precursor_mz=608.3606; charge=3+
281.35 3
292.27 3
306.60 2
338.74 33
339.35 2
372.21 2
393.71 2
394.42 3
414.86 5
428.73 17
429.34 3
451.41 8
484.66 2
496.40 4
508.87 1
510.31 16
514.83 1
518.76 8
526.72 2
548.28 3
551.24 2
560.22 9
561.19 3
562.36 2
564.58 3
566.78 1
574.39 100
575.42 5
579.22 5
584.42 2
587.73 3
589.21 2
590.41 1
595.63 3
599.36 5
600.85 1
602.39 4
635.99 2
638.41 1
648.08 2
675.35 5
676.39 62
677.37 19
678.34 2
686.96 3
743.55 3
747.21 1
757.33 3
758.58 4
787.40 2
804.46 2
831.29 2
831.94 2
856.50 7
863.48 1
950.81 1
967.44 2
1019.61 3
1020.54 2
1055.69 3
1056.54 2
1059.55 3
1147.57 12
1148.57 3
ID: (tmtpro)-THSLLYQPQK(tmtpro)
Confidence: almost certain, 99%
Alternative assignments: none
Modified residues: a TMTpro tag on the N-terminus and a TMTpro tag on K10; Elemental formula: C71[13C]14H137N17[15N]4O22; Theoretical neutral mass: 1822.0598 Da; Matched intensity: 70%; Backbone bonds with an ion: 6 of 9; Protein: Adhesion G protein-coupled receptor L2 (ADGRL2, O95490); Species: Homo sapiens; Measured neutral mass: 1822.060 Da; Order not fixed by the main ion series: T1-L4
Identified fragments: 451.41 y1, 579.22 y2, 676.39 y3, 338.74 y3++, 743.55 b4, 372.21 b4++, 856.50 b5, 428.73 b5++, 1019.61 b6, 510.31 b6++, 1147.57 b7, 574.39 b7++, 686.96 b9++, 677.37 y3 iso1, 1020.54 b6 iso1, 1148.57 b7 iso1

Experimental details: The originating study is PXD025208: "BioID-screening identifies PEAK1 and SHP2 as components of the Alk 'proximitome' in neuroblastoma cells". Source species: Homo sapiens. Enzyme: trypsin. Instrument: Orbitrap Fusion Lumos, CID. The fragment scans are low resolution (about ±0.5 m/z).